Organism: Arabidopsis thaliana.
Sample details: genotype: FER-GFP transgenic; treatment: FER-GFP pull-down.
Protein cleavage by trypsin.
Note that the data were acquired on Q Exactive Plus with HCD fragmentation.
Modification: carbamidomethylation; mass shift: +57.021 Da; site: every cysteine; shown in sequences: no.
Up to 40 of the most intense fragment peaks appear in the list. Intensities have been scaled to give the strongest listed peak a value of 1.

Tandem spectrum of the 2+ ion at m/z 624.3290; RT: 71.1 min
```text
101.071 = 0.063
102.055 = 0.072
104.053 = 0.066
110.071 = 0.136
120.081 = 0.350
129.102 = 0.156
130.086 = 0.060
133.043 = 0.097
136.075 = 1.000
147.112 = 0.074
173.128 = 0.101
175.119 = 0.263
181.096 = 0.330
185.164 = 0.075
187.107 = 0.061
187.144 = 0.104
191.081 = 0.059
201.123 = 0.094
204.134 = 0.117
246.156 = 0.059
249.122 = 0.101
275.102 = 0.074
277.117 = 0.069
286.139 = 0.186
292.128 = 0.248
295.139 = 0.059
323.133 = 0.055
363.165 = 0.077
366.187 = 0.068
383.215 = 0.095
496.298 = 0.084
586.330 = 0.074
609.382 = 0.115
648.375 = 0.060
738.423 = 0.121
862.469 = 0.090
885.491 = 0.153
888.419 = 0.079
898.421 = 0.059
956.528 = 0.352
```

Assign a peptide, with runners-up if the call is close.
{"YQAFELIHAR": "99%"}

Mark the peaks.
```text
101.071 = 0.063 [immonium Q]
102.055 = 0.072 [immonium E]
104.053 = 0.066 [?]
110.071 = 0.136 [immonium H]
120.081 = 0.350 [immonium F]
129.102 = 0.156 [?]
130.086 = 0.060 [?]
133.043 = 0.097 [?]
136.075 = 1.000 [immonium Y]
147.112 = 0.074 [?]
173.128 = 0.101 [?]
175.119 = 0.263 [y1]
181.096 = 0.330 [?]
185.164 = 0.075 [?]
187.107 = 0.061 [?]
187.144 = 0.104 [?]
191.081 = 0.059 [?]
201.123 = 0.094 [?]
204.134 = 0.117 [?]
246.156 = 0.059 [y2]
249.122 = 0.101 [internal-FE-CO]
275.102 = 0.074 [b2-NH3]
277.117 = 0.069 [internal-FE]
286.139 = 0.186 [?]
292.128 = 0.248 [b2]
295.139 = 0.059 [?]
323.133 = 0.055 [?]
363.165 = 0.077 [b3]
366.187 = 0.068 [y3-NH3]
383.215 = 0.095 [y3]
496.298 = 0.084 [y4]
586.330 = 0.074 [?]
609.382 = 0.115 [y5]
648.375 = 0.060 [?]
738.423 = 0.121 [y6]
862.469 = 0.090 [?]
885.491 = 0.153 [y7]
888.419 = 0.079 [?]
898.421 = 0.059 [?]
956.528 = 0.352 [y8]
```

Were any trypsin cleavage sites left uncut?
No missed cleavages.